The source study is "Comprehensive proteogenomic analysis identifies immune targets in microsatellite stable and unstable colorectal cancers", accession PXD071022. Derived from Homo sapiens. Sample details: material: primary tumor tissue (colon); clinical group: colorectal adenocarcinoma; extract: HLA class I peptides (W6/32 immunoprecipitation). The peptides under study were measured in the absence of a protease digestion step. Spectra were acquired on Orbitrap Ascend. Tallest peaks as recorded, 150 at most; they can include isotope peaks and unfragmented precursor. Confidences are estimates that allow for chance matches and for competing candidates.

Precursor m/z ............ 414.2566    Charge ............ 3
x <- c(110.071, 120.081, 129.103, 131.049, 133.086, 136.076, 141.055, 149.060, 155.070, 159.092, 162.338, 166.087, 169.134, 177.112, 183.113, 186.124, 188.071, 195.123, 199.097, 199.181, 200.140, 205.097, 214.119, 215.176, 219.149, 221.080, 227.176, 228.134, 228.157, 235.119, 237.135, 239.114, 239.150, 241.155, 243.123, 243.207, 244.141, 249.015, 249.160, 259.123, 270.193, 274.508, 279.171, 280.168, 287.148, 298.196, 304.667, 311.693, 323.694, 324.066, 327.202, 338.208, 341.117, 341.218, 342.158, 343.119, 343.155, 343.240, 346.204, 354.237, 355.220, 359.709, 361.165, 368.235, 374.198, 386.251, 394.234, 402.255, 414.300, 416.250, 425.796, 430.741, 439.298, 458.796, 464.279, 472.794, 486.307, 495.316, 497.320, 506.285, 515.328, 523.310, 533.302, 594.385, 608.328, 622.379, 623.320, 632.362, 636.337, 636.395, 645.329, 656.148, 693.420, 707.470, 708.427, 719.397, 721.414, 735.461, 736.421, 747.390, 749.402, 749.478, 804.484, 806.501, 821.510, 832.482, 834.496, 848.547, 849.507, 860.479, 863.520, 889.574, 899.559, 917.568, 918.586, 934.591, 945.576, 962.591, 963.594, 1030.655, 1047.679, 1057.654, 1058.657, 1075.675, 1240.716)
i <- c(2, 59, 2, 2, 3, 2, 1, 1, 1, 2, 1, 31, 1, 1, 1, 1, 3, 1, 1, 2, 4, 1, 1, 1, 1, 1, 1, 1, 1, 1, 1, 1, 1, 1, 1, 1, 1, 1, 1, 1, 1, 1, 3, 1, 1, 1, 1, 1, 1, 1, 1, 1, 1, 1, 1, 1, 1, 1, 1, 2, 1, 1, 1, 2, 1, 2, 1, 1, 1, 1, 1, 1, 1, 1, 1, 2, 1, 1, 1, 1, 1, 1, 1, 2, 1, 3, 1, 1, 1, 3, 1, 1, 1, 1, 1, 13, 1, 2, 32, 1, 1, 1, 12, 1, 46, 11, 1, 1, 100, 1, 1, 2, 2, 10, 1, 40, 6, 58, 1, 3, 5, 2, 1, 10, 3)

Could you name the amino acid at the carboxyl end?
Phenylalanine, i.e. F.

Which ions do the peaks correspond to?
- 166.09: y1
- 279.17: y2
- 386.25: b3
- 523.31: b4
- 622.38: b5
- 311.69: b5 2+
- 736.42: b6
- 849.51: b7
- 962.59: b8
- 1075.68: b9
- 506.29: b4-NH3
- 719.40: b6-NH3
- 359.71: b6-H2O 2+
- 832.48: b7-NH3
- 416.25: b7-H2O 2+
- 472.79: b8-H2O 2+
- 495.32: a4
- 594.39: a5
- 708.43: a6
- 821.51: a7
- 934.59: a8
- 1047.68: a9
- 186.12: VN-CO internal
- 199.18: IL-CO internal
- 200.14: NI-CO internal
- 214.12: VN internal
- 227.18: IL internal
- 228.13: NI internal
- 237.14: HV internal
- 327.20: VNI internal
- 341.22: NIL internal
- 110.07: H immonium
- 120.08: F immonium
- 963.59: b8 13C

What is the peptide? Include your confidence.
1) KTRHVNILLF (99%)

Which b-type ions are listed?
b3, b4, b5, b6, b7, b8 and b9.

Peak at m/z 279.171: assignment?
The peak at m/z 279.171 belongs to y2, i.e. the last 2 residues (LF), charge 1+.